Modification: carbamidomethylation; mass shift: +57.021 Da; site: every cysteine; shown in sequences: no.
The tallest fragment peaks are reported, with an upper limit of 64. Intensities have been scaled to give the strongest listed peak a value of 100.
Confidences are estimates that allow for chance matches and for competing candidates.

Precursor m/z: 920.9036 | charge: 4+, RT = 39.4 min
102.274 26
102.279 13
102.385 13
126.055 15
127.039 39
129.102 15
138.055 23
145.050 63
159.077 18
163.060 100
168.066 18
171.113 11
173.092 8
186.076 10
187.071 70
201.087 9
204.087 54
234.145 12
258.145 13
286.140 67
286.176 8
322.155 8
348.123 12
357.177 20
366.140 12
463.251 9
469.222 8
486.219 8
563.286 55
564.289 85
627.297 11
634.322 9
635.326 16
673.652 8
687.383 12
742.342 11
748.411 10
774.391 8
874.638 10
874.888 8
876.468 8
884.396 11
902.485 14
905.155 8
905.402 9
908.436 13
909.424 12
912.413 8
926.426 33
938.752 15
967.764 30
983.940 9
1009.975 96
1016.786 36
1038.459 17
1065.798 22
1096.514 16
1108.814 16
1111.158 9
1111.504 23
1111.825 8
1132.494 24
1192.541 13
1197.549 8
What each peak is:
ion	m/z
y1-H2O	129.102
a2	159.077
b2	187.071
y2	234.145
a3	258.145
b3	286.140
internal-AEM(ox)	348.123
b4	357.177
y5	463.251
b5	486.219
y12²⁺	627.297
y14²⁺	742.342
y25³⁺	884.396
y9	909.424
y18²⁺	926.426
y26³⁺	938.752
y19²⁺	983.940
y28³⁺	1016.786
y10	1038.459
y29³⁺	1065.798
y21²⁺	1096.514
y30³⁺	1108.814
y31³⁺	1132.494
First choice: GEVAEM(ox)FSYEESNPKDPAAETESKEESTEASASK, probability 0.99
Formula: C152H234N38O66S | Error: +0.3 ppm | Explained intensity: 34% | Backbone bonds with an ion: 16 of 33 | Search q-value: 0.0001 | From protein: Signal peptide peptidase (Hm13, Q9D8V0) | Residues: 338-371 | Observed mass: 3679.585 Da | Order taken from the database: G1-E2, F7-S8, E10-N13, P14-K15, P17-E20, T21-E22, S23-K24, E26-E29, A30-A32, S33-K34

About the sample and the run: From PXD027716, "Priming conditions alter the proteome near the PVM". The sample originates from Mus musculus. Recorded for this sample: strain: T. gondii ME49 expressing GFP and luciferase; material: bone marrow-derived dendritic cells; treatment: Toxoplasma gondii infection; time: 2 h post-infection. Protease for the digest: trypsin. Tandem mass spectra were obtained on Q Exactive HF by means of HCD fragmentation.